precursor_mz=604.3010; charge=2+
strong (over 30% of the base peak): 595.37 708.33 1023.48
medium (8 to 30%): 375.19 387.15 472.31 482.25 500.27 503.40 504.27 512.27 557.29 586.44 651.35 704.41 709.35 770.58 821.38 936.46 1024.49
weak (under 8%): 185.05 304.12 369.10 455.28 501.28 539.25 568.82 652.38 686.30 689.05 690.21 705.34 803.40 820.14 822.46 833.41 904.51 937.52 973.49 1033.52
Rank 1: ALSDLGFEAER
How sure: near certain, 99%
PTMs: none
Elemental formula: C52H82N14O19
Cleavages seen: 10 of 10
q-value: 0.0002
From protein: Phosphoribosylformylglycinamidine synthase subunit PurQ (purQ, A0A558G9B9)
Position in protein: 19-29
Species: Haloferax volcanii
Measured neutral mass: 1206.587 Da
Order not shown by the fragments: none
Peak assignments: y6 708.33 | parent-H2O++ 595.37 | y9 1023.48 | b5 500.27 | y5 651.35 | y9++ 512.27 | y7 821.38 | y4 504.27 | y6 13C 709.35 | b7 704.41 | y9 13C 1024.49 | b4 387.15 | y8 936.46 | y9-H2O++ 503.40 | b6 557.29 | a5 472.31 | b5-H2O 482.25 | y3 375.19 | b4-H2O 369.10 | y7-H2O 803.40 | b8 833.41 | y10++ 568.82 | b6-H2O 539.25 | b7-H2O 686.30 | y2 304.12 | y7 13C 822.46 | b5 13C 501.28 | y5 13C 652.38 | b10 1033.52 | b7 13C 705.34 | y8 13C 937.52 | b2 185.05 | b9 904.51

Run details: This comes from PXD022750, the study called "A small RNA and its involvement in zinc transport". Taxon: Haloferax volcanii. Conditions of this sample: strain: H66; genotype: wild type; material: cells; extract: cytosolic fraction; medium: Hv-Ca medium with uracil; time: exponential phase (OD650 0.6-0.74). Digested with trypsin. Acquisition: CID on LTQ Orbitrap Velos. Fragment m/z values are accurate only to about 0.5.